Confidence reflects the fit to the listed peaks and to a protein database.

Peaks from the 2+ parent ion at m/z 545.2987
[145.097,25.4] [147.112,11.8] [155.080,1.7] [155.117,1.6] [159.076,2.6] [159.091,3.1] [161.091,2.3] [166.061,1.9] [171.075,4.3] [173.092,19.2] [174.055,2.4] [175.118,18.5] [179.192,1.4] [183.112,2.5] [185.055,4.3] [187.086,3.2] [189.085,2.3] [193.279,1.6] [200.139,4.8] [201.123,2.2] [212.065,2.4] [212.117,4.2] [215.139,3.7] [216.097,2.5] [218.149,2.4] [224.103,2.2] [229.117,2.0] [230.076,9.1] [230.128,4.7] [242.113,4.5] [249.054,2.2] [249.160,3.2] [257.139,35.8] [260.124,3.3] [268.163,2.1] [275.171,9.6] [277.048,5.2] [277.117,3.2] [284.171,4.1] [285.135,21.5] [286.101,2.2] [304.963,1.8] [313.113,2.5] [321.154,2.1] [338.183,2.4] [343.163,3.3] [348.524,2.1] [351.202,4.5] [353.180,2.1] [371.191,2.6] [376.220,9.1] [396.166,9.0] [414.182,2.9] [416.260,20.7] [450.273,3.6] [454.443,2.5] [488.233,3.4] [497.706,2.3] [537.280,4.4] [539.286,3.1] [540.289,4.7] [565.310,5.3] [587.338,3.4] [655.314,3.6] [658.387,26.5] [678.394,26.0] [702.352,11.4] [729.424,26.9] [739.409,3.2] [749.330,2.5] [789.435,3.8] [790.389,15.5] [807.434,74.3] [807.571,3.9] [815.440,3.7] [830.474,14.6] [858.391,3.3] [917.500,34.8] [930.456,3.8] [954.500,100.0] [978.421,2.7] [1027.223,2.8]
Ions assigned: y1 at 175.118; y4 at 416.260; y6 at 658.387; y7 at 729.424; y8 at 830.474; y9 at 917.500; b2 at 173.092; b3 at 260.124; b2-H2O at 155.080; b3-H2O at 242.113; b4-H2O at 343.163; a2 at 145.097; internal-ALEG at 371.191
Interpretation: TASTALEGIAR
Assignment confidence: secure, 99%
Mods: none; Elemental formula: C45H80N14O17; Calculated monoisotopic mass: 1088.5826 Da; Mass error: +0.2 ppm; Matched intensity: 29%; Source protein: ATP synthase subunit c (H, Q6MRR2); Protein positions: 61-71; Taxon: Bdellovibrio bacteriovorus; Measured neutral mass: 1088.583 Da; Order not shown by the fragments: T1-A2, L6-E7, G8-A10

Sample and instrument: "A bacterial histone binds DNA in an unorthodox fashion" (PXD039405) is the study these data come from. Sample conditions: organism: Bdellovibrio bacteriovorus; material: cells; extract: whole cell extract; method: Q Exactive, HCD, 120 min gradient. The proteins were cleaved with trypsin. Fragmentation used: HCD.